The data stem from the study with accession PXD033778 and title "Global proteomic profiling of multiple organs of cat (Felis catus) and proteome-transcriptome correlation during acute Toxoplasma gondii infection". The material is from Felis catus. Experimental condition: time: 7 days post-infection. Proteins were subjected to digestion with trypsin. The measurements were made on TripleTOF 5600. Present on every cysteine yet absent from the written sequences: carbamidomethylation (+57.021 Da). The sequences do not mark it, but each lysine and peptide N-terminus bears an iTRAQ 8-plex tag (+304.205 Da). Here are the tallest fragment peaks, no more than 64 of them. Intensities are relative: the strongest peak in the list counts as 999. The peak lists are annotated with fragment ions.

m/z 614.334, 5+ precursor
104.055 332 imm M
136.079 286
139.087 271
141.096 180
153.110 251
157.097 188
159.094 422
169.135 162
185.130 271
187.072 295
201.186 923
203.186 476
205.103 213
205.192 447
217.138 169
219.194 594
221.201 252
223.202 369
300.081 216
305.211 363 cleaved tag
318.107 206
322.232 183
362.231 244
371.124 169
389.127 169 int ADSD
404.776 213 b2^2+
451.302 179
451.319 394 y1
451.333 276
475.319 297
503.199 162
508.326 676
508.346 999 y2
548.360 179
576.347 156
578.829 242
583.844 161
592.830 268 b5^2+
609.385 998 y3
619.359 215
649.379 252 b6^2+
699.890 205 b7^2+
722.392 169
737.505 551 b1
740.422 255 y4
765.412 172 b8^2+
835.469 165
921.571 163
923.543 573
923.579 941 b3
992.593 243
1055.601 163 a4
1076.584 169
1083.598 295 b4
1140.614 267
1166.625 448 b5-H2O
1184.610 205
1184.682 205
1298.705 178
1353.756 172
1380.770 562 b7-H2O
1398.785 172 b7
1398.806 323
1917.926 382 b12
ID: KADCTITMADSDLLALMTGK, 0.99
PTMs: only the fixed ones | Monoisotopic mass: 3066.6531 Da | Matched intensity: 40% | Bond coverage: 13 of 19 | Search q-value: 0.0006 | Species: Felis catus | Residues whose order the peaks leave open: A9-D12, L13-L16